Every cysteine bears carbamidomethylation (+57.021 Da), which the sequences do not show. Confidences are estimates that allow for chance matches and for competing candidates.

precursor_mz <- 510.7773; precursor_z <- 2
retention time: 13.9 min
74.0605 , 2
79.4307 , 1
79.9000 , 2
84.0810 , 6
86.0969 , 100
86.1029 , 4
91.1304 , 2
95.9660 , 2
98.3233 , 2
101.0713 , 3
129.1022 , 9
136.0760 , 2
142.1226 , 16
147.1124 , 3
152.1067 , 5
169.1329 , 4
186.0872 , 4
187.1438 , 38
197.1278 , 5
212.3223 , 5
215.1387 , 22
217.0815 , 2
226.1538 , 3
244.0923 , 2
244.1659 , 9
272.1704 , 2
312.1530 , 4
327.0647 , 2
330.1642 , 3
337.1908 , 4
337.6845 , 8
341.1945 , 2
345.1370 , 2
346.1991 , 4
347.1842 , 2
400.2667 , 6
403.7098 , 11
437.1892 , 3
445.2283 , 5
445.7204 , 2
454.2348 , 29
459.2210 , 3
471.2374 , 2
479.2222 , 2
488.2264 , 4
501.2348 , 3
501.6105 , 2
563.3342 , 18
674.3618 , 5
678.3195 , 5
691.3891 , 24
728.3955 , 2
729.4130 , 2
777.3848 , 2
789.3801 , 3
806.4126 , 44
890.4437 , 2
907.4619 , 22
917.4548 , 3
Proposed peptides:
1. ITDQYRPK, 99%
Precursor mass error: +0.1 ppm
Bond coverage: 7 of 7
Protein: Titin (Ttn, A2ASS6)
Location: 33831-33838
Taxon: Mus musculus
Precursor neutral mass: 1019.540 Da
Matched peaks: 147.1124 y1 +K | 244.1659 y2 +P | 400.2667 y3 +R | 563.3342 y4 +Y | 691.3891 y5 +Q | 346.1991 y5²⁺ | 806.4126 y6 +D | 403.7098 y6²⁺ | 907.4619 y7 +T | 454.2348 y7²⁺ | 215.1387 b2 +IT | 330.1642 b3 +D | 777.3848 b6 +QYR | 129.1022 y1-H2O | 226.1538 y2-H2O | 674.3618 y5-NH3 | 337.6845 y5-NH3²⁺ | 789.3801 y6-NH3 | 890.4437 y7-NH3 | 445.2283 y7-H2O²⁺ | 445.7204 y7-NH3²⁺ | 197.1278 b2-H2O | 312.1530 b3-H2O | 187.1438 a2 | 217.0815 internal TD | 244.0923 internal DQ | 345.1370 internal TDQ | 74.0605 imm. T | 84.0810 imm. K-NH3 | 86.0969 imm. L/I | 101.0713 imm. Q | 136.0760 imm. Y

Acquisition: Material from Mus musculus was analysed. Enzymatic digestion was performed using trypsin. Precursors were fragmented using HCD; instrument: Q Exactive HF.